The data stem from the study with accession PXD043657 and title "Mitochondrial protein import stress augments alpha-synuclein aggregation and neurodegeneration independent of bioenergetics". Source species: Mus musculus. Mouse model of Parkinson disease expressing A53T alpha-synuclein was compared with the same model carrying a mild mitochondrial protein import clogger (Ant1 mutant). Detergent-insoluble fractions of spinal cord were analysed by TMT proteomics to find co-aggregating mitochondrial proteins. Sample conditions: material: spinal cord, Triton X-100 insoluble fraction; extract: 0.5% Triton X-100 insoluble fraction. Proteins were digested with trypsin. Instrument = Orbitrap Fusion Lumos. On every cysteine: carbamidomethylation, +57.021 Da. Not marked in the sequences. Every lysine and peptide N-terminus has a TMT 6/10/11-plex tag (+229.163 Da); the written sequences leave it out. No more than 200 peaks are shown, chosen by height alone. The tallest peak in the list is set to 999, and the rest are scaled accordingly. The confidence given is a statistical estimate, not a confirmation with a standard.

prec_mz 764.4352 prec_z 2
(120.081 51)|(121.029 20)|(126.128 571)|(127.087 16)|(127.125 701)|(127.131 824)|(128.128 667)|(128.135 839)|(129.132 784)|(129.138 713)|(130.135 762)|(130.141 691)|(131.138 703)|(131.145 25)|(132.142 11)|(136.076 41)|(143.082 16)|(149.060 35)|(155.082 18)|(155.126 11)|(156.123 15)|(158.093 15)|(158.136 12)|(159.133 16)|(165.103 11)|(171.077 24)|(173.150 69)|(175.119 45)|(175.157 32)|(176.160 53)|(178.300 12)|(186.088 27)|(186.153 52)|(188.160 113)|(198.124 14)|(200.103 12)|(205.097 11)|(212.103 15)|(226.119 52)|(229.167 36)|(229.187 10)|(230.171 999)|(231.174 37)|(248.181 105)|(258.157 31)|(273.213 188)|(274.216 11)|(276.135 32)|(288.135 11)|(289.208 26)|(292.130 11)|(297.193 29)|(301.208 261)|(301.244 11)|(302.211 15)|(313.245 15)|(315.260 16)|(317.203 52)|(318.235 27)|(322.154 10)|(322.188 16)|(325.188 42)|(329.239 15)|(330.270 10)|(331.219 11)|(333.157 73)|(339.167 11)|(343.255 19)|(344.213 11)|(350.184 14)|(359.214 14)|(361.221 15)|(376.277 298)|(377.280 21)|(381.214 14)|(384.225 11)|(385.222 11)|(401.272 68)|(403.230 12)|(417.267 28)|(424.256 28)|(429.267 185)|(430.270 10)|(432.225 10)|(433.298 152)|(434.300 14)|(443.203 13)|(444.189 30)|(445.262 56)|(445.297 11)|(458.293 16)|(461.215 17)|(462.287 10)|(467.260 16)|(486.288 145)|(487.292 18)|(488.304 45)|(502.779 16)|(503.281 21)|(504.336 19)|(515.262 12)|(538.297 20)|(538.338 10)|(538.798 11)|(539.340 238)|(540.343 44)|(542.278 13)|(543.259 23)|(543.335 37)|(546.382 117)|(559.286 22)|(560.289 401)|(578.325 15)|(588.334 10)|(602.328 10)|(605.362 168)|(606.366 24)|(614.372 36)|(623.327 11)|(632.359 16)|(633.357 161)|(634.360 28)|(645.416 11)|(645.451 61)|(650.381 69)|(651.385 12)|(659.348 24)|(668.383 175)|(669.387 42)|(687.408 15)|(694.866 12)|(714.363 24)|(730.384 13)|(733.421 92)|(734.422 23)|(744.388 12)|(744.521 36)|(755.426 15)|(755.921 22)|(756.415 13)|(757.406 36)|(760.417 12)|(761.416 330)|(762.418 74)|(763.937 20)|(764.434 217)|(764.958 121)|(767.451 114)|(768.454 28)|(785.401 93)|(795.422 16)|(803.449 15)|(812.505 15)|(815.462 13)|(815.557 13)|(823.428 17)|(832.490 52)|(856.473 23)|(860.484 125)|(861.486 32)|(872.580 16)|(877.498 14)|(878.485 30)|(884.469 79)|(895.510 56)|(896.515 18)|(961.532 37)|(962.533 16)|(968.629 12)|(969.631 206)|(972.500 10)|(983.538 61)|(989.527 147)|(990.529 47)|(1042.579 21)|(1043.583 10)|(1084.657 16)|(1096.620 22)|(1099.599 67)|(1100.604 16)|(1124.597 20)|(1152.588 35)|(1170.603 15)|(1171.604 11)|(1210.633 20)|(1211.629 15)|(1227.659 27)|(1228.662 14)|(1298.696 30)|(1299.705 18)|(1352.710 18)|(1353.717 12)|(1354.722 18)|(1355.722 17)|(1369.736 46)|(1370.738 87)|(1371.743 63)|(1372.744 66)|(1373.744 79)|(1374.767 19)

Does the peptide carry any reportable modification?
No.

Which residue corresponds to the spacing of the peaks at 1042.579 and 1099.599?
Between the peaks lies a gap of 57.020, matching glycine (G), for which the residue mass is 57.021.

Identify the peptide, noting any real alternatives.
AQGFQVEYK
Probability: 0.99
Alternatives: none

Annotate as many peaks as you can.
120.081: imm. F, 126.128: reporter, 127.125: reporter, 127.131: reporter, 128.128: reporter, 128.135: reporter, 129.132: reporter, 129.138: reporter, 130.135: reporter, 130.141: reporter, 131.138: reporter, 131.145: reporter, 132.142: reporter isotope, 136.076: imm. Y, 230.171: cleaved tag, 231.174: cleaved tag isotope, 273.213: a1, 274.216: a1 isotope, 301.208: b1, 302.211: b1 isotope, 333.157: int. QGF, 376.277: y1, 377.280: y1 isotope, 401.272: a2, 429.267: b2, 430.270: b2 isotope, 432.225: int. GFQV, 458.293: a3, 461.215: int. QGFQ, 486.288: b3, 487.292: b3 isotope, 539.340: y2, 540.343: y2 isotope, 605.362: a4, 606.366: a4 isotope, 633.357: b4, 634.360: b4 isotope, 668.383: y3, 669.387: y3 isotope, 733.421: a5, 734.422: a5 isotope, 744.388: b5-NH3, 755.426: p-H2O 2+, 755.921: p-NH3 2+, 756.415: p-NH3 2+ isotope, 761.416: b5, 762.418: b5 isotope, 764.434: p 2+, 767.451: y4, 768.454: y4 isotope, 832.490: a6, 860.484: b6, 861.486: b6 isotope, 877.498: y5-H2O, 878.485: y5-NH3, 895.510: y5, 896.515: y5 isotope, 961.532: a7, 962.533: a7 isotope, 972.500: b7-NH3, 989.527: b7, 990.529: b7 isotope, 1042.579: y6, 1043.583: y6 isotope, 1099.599: y7, 1100.604: y7 isotope, 1124.597: a8, 1152.588: b8, 1210.633: y8-NH3, 1211.629: y8-NH3 isotope, 1227.659: y8, 1228.662: y8 isotope

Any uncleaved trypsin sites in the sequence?
It has none.